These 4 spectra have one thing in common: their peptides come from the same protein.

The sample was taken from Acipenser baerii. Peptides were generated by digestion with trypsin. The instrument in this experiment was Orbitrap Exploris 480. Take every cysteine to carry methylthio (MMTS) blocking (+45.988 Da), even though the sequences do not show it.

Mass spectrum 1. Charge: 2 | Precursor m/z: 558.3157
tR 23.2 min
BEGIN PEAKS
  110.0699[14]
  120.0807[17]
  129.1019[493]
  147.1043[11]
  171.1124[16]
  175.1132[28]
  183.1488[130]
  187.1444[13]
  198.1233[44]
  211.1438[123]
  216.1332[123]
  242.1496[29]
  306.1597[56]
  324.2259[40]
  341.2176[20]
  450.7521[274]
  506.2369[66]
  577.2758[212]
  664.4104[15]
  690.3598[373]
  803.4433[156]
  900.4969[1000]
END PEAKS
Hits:
1. SKPLLAAEMR | near certain, 99%
Explained peaks: int PL-28 = 183.1488, b2-18 = 198.1233, int PL = 211.1438, b2 = 216.1332, y2 = 306.1597, int PLL = 324.2259, b7^2+ = 341.2176, y8^2+ = 450.7521, y4 = 506.2369, y5 = 577.2758, y6 = 690.3598, y7 = 803.4433, y8 = 900.4969

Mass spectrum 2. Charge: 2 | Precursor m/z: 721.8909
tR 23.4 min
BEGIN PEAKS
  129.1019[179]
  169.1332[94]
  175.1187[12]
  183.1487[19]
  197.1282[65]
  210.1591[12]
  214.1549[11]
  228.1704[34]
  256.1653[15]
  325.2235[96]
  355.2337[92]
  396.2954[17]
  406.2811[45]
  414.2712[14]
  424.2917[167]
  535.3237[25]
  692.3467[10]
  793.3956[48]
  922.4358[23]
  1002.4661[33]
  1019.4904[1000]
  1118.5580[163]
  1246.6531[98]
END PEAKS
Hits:
1. PVKVPETQFQNR | near certain, 99%
Explained peaks: a2 = 169.1332, y1 = 175.1187, b2 = 197.1282, int VK = 228.1704, b3 = 325.2235, a4 = 396.2954, b4-18 = 406.2811, b4 = 424.2917, y5 = 692.3467, y6 = 793.3956, y7 = 922.4358, y8-17 = 1002.4661, y8 = 1019.4904, y9 = 1118.5580, y10 = 1246.6531

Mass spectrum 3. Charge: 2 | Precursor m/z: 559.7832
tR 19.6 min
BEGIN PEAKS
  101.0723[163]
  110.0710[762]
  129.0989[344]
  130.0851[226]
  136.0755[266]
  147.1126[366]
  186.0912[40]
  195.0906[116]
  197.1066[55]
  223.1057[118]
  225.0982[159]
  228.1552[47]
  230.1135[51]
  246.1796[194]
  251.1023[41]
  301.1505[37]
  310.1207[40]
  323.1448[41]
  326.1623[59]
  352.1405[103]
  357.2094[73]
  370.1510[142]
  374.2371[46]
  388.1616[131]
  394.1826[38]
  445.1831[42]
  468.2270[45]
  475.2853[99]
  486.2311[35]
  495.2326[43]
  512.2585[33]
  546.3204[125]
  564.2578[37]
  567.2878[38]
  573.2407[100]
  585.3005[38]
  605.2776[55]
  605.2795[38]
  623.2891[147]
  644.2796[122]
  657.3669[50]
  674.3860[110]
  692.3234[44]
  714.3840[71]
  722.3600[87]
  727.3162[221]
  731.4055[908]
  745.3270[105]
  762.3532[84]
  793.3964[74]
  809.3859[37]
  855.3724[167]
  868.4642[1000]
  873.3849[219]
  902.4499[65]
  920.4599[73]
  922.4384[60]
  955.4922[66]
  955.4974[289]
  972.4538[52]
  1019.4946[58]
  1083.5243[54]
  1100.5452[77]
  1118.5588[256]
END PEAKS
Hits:
1. YSHGQATQVK | near certain, 99%
Explained peaks: imm Q = 101.0723, imm H = 110.0710, y1-17 = 130.0851, imm Y = 136.0755, y1 = 147.1126, a2 = 223.1057, int SH = 225.0982, int TQ = 230.1135, y2 = 246.1796, b2 = 251.1023, int QAT = 301.1505, int HGQ = 323.1448, y3-17 = 357.2094, b3-18 = 370.1510, y3 = 374.2371, b3 = 388.1616, int HGQA = 394.1826, b4 = 445.1831, y4 = 475.2853, y5 = 546.3204, b5 = 573.2407, b6 = 644.2796, y6 = 674.3860, y7-17 = 714.3840, b7-18 = 727.3162, y7 = 731.4055, b7 = 745.3270, b8-18 = 855.3724, y8 = 868.4642, b8 = 873.3849, y9 = 955.4974, b9 = 972.4538, prec = 1118.5588

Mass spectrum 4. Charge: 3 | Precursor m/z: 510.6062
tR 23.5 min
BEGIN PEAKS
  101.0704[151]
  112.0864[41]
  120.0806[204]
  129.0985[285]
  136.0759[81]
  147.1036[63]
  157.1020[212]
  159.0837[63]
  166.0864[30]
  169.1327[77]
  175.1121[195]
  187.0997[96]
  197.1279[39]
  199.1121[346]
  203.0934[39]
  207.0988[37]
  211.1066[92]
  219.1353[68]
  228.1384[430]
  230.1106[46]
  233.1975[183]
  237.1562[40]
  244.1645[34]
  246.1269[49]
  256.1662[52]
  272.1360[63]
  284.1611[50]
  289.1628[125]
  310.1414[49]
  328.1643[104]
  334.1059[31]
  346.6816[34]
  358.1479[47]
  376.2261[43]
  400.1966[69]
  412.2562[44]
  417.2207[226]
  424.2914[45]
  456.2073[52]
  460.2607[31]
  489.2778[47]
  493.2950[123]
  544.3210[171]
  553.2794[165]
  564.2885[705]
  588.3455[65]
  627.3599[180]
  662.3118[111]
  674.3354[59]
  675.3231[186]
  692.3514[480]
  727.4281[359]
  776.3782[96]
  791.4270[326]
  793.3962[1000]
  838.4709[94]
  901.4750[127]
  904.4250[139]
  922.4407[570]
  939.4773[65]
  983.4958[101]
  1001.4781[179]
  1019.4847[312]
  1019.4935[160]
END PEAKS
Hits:
1. SPVKVPETQFQNR | near certain, 99%
Explained peaks: imm Q = 101.0704, imm R-17 = 112.0864, imm F = 120.0806, int PV-28 = 169.1327, int PV = 197.1279, b5^2+ = 256.1662, y2-17 = 272.1360, b3 = 284.1611, y2 = 289.1628, y5^2+ = 346.6816, y3-17 = 400.1966, b4 = 412.2562, y3 = 417.2207, int PVKV = 424.2914, int PETQ = 456.2073, y4 = 564.2885, y5-17 = 675.3231, y5 = 692.3514, y6-17 = 776.3782, y6 = 793.3962, b8 = 838.4709, y7-18 = 904.4250, y7 = 922.4407, y8-18 = 1001.4781, y8 = 1019.4935

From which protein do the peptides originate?
Guanylate cyclase (EOD39_8564, A0A662YZ26, Acipenser ruthenus).